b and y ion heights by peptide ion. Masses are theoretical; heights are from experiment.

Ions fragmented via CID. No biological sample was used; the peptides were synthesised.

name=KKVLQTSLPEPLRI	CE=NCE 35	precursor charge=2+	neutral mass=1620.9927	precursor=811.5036
Ion m/z, I(rel), annotation
257.20, 1, b_2
288.20, 2, y_2
356.27, 5, b_3
393.25, 1, b_7++
401.29, 2, y_3
419.26, 2, y_7++
469.35, 9, b_4
498.32, 41, b_9++
498.34, 41, y_4
513.30, 1, y_9++
577.33, 1, y_10++
597.41, 12, b_5
611.36, 6, b_11++
627.38, 6, y_5
667.91, 1, b_12++
683.41, 7, y_12++
698.46, 27, b_6
724.44, 100, y_6
745.96, 56, b_13++
747.46, 68, y_13++
785.49, 13, b_7
837.52, 18, y_7
898.57, 51, b_8
924.55, 30, y_8
995.62, 5, b_9
1025.60, 43, y_9
1124.67, 24, b_10
1153.66, 31, y_10
1221.72, 1, b_11
1266.74, 39, y_11
1334.80, 3, b_12
1365.81, 26, y_12
1493.91, 3, y_13

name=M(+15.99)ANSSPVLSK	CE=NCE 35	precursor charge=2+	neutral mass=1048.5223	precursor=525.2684
Ion m/z, I(rel), annotation
147.11, 1, y_1
219.08, 43, b_2
234.14, 29, y_2
272.18, 1, y_5++
333.12, 24, b_3
347.23, 28, y_3
359.21, 1, y_7++
416.23, 3, y_8++
420.15, 15, b_4
446.30, 18, y_4
451.75, 1, y_9++
507.19, 43, b_5
543.35, 49, y_5
604.24, 1, b_6
630.38, 39, y_6
703.31, 8, b_7
717.41, 72, y_7
816.39, 16, b_8
831.46, 100, y_8
902.49, 12, y_9
903.42, 10, b_9

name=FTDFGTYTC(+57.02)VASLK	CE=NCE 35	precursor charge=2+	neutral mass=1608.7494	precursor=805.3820
Ion m/z, I(rel), annotation
249.12, 4, b_2
260.20, 2, y_2
347.23, 22, y_3
364.15, 23, b_3
418.27, 15, y_4
471.24, 1, y_8++
511.22, 14, b_4
517.33, 7, y_5
550.28, 7, y_10++
568.24, 13, b_5
623.81, 3, y_11++
669.29, 21, b_6
677.37, 29, y_6
681.32, 11, y_12++
731.85, 6, y_13++
778.41, 75, y_7
832.35, 17, b_7
933.40, 8, b_8
941.48, 76, y_8
1042.52, 43, y_9
1093.43, 2, b_9
1099.55, 100, y_10
1192.50, 9, b_10
1246.61, 34, y_11
1263.54, 15, b_11
1350.57, 4, b_12
1361.64, 27, y_12
1462.69, 1, y_13
1463.65, 6, b_13

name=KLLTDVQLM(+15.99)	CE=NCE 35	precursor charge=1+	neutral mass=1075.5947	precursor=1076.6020
Ion m/z, I(rel), annotation
355.27, 1, b_3
407.20, 2, y_3
456.32, 4, b_4
506.26, 2, y_4
571.34, 15, b_5
621.29, 1, y_5
670.41, 37, b_6
722.34, 4, y_6
798.47, 33, b_7
835.42, 6, y_7
911.56, 100, b_8
948.51, 4, y_8

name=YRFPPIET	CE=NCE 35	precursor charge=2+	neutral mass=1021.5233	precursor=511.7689
Ion m/z, I(rel), annotation
249.11, 6, y_2
282.65, 1, b_4++
320.17, 8, b_2
331.18, 2, b_5++
362.19, 1, y_3
387.72, 3, b_6++
430.24, 1, y_7++
452.24, 100, b_7++
459.24, 3, y_4
467.24, 5, b_3
556.30, 4, y_5
564.29, 3, b_4
661.35, 1, b_5
703.37, 8, y_6
774.43, 30, b_6
859.47, 1, y_7
903.47, 22, b_7

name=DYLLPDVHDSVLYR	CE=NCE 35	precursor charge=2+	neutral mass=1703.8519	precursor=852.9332
Ion m/z, I(rel), annotation
279.10, 14, b_2
338.18, 1, y_2
392.18, 26, b_3
445.23, 1, y_7++
451.27, 2, y_3
477.24, 1, b_8++
494.76, 4, y_8++
505.27, 9, b_4
550.33, 2, y_4
552.28, 1, y_9++
578.27, 1, b_10++
600.80, 29, y_10++
637.37, 7, y_5
657.35, 19, y_11++
684.35, 1, b_12++
713.89, 6, y_12++
717.35, 1, b_6
752.39, 6, y_6
795.42, 10, y_13++
816.41, 4, b_7
889.45, 15, y_7
953.47, 3, b_8
988.52, 9, y_8
1068.50, 3, b_9
1103.55, 3, y_9
1155.53, 1, b_10
1200.60, 100, y_10
1254.60, 1, b_11
1313.68, 6, y_11
1367.68, 1, b_12
1426.77, 1, y_12
1530.75, 2, b_13

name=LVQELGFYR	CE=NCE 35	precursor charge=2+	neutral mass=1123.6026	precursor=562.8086
Ion m/z, I(rel), annotation
175.12, 2, y_1
213.16, 16, b_2
328.18, 4, y_5++
338.18, 24, y_2
341.22, 14, b_3
456.73, 96, y_7++
470.26, 20, b_4
485.25, 22, y_3
506.27, 8, y_8++
542.27, 100, y_4
583.34, 38, b_5
640.37, 10, b_6
655.36, 30, y_5
784.40, 41, y_6
787.43, 7, b_7
912.46, 63, y_7
950.50, 4, b_8
1011.53, 1, y_8

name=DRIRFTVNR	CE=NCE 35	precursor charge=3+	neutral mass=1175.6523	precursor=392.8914
Ion m/z, I(rel), annotation
175.12, 25, y_1
193.11, 1, b_3++
245.14, 2, y_4++
271.16, 31, b_4++
272.14, 24, b_2
289.16, 23, y_2
318.68, 2, y_5++
344.70, 4, b_5++
385.22, 4, b_3
388.23, 19, y_3
395.22, 1, b_6++
396.73, 2, y_6++
444.76, 43, b_7++
453.27, 100, y_7++
489.28, 29, y_4
501.78, 65, b_8++
531.32, 1, y_8++
541.32, 1, b_4
636.35, 20, y_5
688.39, 1, b_5
789.44, 1, b_6
888.51, 1, b_7
905.53, 1, y_7

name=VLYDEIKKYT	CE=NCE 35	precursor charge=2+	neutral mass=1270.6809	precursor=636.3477
Ion m/z, I(rel), annotation
213.16, 10, b_2
283.13, 11, y_2
376.22, 3, b_3
391.23, 3, y_6++
411.22, 13, y_3
448.74, 3, y_7++
491.25, 8, b_4
495.29, 1, b_8++
530.27, 100, y_8++
539.32, 13, y_4
576.82, 73, b_9++
586.81, 38, y_9++
620.29, 7, b_5
652.40, 9, y_5
733.38, 10, b_6
781.45, 15, y_6
861.47, 3, b_7
896.47, 20, y_7
989.57, 31, b_8
1059.54, 37, y_8
1152.63, 2, b_9
1172.62, 2, y_9

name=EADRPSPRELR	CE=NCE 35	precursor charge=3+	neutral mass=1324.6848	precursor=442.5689
Ion m/z, I(rel), annotation
175.12, 12, y_1
201.09, 2, b_2
209.13, 1, y_3++
236.61, 1, b_4++
285.14, 1, b_5++
287.18, 1, y_4++
288.20, 92, y_2
316.11, 1, b_3
328.65, 2, b_6++
335.70, 13, y_5++
377.18, 1, b_7++
379.22, 11, y_6++
417.25, 40, y_3
427.75, 100, y_7++
455.23, 29, b_8++
472.22, 9, b_4
505.80, 33, y_8++
519.75, 73, b_9++
563.31, 8, y_9++
569.27, 4, b_5
573.35, 1, y_4
576.29, 26, b_10++
598.83, 5, y_10++
656.30, 4, b_6
670.40, 1, y_5
753.35, 1, b_7
854.48, 1, y_7
1151.58, 1, b_10